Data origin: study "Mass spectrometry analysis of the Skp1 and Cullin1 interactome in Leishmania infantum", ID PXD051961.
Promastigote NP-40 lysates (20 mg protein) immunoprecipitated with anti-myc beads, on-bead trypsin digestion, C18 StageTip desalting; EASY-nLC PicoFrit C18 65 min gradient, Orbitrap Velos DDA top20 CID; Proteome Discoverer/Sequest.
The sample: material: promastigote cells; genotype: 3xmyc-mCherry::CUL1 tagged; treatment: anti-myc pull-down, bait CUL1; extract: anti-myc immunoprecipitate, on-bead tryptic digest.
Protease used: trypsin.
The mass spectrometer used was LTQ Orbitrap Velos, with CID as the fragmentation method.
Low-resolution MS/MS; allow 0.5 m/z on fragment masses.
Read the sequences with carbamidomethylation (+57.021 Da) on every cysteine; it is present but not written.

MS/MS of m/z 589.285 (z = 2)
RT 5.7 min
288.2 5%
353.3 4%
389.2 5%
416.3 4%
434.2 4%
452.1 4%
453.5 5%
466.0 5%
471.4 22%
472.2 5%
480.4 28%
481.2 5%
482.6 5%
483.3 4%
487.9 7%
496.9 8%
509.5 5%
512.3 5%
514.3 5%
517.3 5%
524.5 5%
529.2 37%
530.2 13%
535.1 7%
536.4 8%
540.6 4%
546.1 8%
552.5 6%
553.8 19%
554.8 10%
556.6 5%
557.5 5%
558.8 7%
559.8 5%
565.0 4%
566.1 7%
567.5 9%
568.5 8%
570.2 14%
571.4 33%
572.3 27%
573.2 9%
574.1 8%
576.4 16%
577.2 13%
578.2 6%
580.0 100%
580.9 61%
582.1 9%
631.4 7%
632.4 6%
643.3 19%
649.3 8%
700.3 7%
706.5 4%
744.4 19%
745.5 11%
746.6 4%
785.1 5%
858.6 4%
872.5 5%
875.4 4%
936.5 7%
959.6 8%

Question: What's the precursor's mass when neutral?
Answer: 1176.555 Da; that is (m/z − 1.00728) times 2.

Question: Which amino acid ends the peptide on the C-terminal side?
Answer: Arginine [R].

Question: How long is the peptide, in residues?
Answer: Its length is 10 residues.

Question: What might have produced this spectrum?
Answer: FASQTNPEQR - 0.99

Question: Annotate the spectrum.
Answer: b3-H2O (288.2), b4-H2O (416.3), b4 (434.2), y8-H2O 2+ (471.4), y8 2+ (480.4), y4-NH3 (512.3), b5-H2O (517.3), y4 (529.2), y4 M+1 (530.2), b5 (535.1), precursor-H2O 2+ (580.0), b6-H2O (631.4), y5 (643.3), b6 (649.3), y6 (744.4), y6 M+1 (745.5), y7 (872.5), b8 (875.4), y8 (959.6)

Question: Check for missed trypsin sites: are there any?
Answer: Count: 0.

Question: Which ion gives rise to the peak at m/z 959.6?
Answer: m/z 959.6 is due to y8, that is, the last 8 residues (SQTNPEQR), charge 1+.

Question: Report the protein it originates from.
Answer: Hypothetical_protein_-_conserved (LINF_220015900, A0A6L0XDG2), residues 1178 to 1187.

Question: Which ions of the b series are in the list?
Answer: b4, b5, b6 and b8.